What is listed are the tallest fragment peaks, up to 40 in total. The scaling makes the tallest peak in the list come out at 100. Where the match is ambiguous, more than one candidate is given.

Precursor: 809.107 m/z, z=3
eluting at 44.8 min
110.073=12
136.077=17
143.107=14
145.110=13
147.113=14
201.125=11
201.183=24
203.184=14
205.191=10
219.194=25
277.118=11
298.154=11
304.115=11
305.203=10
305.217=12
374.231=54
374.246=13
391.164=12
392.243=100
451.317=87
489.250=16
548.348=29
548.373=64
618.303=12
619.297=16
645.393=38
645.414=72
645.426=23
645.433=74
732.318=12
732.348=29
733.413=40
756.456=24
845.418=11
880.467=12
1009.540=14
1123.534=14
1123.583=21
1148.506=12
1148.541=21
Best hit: (+304.21)-SPPFFENLTSDIQPPK(+304.21)
Assignment confidence: highly likely
Chemical formula: C98[13C]14H173N25[15N]2O32
Explained intensity: 40%
Bond coverage: 7 of 15
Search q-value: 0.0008
From protein: Iron-responsive element-binding protein 1 (ACO1, A0ABI7X6T6)
Location: 678-693
Measured neutral mass: 2424.299 Da
Order not fixed by the main ion series: P2-F4, F5-E6, L8-Q13
Matched peaks: 304.12 is internal TSD, 391.16 is internal FEN, 392.24 is b1, 451.32 is y1, 489.25 is internal PPFF, 548.37 is y2, 645.43 is y3, 733.41 is b4, 756.46 is y4-NH3, 1009.54 is b6, 1123.58 is b7

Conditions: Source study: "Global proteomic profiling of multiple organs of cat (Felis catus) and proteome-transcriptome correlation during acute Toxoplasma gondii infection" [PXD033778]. The biological material was derived from Felis catus. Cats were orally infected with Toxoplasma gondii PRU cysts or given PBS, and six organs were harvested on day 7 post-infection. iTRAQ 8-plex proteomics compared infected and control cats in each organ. Sample details: time: 7 days post-infection. Proteolysis was carried out with trypsin. Analysis was carried out on TripleTOF 5600.